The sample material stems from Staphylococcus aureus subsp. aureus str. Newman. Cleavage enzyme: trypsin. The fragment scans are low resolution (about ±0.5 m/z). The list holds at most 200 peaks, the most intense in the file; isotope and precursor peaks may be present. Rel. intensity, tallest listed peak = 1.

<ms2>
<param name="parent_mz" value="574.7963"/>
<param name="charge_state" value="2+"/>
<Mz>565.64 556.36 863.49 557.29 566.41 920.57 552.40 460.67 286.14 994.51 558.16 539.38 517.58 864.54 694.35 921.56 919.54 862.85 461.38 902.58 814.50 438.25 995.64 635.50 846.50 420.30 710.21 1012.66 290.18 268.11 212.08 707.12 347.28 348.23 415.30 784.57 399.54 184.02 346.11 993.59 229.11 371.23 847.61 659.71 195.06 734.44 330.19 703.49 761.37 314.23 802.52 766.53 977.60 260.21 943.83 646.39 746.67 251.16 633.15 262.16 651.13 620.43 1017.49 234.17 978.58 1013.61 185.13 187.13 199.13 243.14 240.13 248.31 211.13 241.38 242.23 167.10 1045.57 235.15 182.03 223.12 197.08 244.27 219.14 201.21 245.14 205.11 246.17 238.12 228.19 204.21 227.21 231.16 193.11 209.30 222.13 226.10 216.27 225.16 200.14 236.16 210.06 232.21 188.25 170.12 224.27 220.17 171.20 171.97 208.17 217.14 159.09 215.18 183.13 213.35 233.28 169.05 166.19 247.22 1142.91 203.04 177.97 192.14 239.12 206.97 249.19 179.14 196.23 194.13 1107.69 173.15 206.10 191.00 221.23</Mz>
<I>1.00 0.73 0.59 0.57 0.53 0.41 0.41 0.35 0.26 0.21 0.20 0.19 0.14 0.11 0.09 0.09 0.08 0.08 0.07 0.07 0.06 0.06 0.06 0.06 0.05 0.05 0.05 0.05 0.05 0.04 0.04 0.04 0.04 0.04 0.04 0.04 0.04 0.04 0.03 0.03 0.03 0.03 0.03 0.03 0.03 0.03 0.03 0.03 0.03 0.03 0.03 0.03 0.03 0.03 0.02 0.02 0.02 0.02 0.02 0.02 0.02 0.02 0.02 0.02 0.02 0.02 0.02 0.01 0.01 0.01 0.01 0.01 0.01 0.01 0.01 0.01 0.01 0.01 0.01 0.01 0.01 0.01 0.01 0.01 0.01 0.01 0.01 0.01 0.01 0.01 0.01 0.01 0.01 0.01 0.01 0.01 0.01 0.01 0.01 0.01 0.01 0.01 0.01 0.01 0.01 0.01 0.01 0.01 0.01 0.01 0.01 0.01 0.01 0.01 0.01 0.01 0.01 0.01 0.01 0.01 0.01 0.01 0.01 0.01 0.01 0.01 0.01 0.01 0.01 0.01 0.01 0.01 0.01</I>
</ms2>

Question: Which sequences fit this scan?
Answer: NNPER[Label:13C(6)15N(4)]IEMK[Label:13C(6)15N(2)]
Assignment confidence: confident
Other contenders: none

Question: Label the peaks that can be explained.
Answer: prec-18(2+) at 565.64, b7 at 863.49, y7 at 920.57, y7(2+) at 460.67, y2 at 286.14, b8 at 994.51, y8(2+) at 517.58, b7 iso1 at 864.54, y5 at 694.35, y7 iso1 at 921.56, y7-18 at 902.58, b4-17 at 438.25, b8 iso1 at 995.64, b7-17 at 846.50, y2-18 at 268.11, b2-17 at 212.08, y3 at 415.30, b2 at 229.11, b7-17 iso1 at 847.61, b6 at 734.44

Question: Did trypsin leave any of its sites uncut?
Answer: None present.

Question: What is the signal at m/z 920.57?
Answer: The peak at m/z 920.57 is the ion y7, which here means the last 7 residues (PERIEMK), charge 1+.

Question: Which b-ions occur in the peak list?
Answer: b2, b6, b7 and b8.